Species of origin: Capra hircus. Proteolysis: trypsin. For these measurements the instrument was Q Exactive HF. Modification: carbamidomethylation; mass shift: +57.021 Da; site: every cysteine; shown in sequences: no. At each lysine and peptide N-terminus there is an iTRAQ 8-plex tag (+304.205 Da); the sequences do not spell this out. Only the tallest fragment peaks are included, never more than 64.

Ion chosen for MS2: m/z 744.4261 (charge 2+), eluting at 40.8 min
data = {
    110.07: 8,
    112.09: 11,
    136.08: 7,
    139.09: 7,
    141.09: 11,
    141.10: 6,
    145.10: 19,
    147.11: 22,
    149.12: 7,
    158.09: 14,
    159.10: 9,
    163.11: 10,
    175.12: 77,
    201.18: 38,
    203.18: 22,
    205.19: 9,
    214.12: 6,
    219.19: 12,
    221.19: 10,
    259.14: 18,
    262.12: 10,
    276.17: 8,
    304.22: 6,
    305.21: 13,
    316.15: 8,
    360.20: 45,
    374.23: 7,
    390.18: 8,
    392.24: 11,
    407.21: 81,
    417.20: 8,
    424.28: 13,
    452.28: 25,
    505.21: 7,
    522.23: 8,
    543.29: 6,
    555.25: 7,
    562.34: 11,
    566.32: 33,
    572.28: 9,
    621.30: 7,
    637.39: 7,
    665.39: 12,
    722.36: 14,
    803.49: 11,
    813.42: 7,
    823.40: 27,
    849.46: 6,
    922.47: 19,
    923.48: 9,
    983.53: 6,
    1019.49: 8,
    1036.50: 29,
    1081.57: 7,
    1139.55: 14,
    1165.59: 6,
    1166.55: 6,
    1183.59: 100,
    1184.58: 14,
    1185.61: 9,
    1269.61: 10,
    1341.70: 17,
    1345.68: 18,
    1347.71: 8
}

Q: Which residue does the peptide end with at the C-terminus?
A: R, arginine.

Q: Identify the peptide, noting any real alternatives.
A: SLGLQLPDGQR
ID confidence: almost certain, 99%

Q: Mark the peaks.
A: 112.09: imm(R-NH3), 158.09: y1-NH3, 175.12: y1, 305.21: tag ion, 360.20: y3, 392.24: b1, 407.21: y7++, 555.25: y5-NH3, 562.34: b3, 572.28: y5, 803.49: b5, 813.42: y7, 983.53: y9

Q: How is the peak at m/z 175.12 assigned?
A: The ion at m/z 175.12 is y1, corresponding to the last residue (R), charge 1+.